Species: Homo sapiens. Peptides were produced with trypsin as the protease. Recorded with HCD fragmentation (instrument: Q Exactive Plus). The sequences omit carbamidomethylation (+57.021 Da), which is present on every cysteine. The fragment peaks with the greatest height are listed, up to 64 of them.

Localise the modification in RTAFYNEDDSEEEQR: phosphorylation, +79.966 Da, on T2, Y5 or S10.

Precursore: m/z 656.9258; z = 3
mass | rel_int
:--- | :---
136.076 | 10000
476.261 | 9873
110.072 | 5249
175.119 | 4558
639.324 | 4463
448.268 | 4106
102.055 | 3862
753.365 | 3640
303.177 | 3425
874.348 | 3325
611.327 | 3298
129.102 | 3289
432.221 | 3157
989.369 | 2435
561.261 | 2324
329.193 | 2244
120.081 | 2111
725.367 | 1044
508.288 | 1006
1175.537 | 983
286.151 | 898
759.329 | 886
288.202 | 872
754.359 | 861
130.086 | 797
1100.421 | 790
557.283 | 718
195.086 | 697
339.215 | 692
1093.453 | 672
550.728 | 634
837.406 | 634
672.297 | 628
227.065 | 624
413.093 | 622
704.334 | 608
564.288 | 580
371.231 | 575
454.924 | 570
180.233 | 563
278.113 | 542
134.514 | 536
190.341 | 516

Position of the modification: S10. Written out: RTAFYNEDDS[+79.9663]EEEQR. The observation of b5 at 639.324 and b6 at 753.365 is consistent with S10 and inconsistent with Y5. Judged by b4 at 476.261, b5 at 639.324 and b6 at 753.365, the fit is to S10 and not to T2.

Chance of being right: 99%
Assignments: y1 (175.119), y2 (303.177), y3 (432.221), y4 (561.261), b3 (329.193), b4 (476.261), b5 (639.324), b6 (753.365), y2-NH3 (286.151), y5-H2O (672.297), y6-H3PO4 (759.329), y7-H3PO4 (874.348), a4 (448.268), a5 (611.327), a6 (725.367), int YN (278.113), imm(E) (102.055), imm(F) (120.081), imm(Y) (136.076)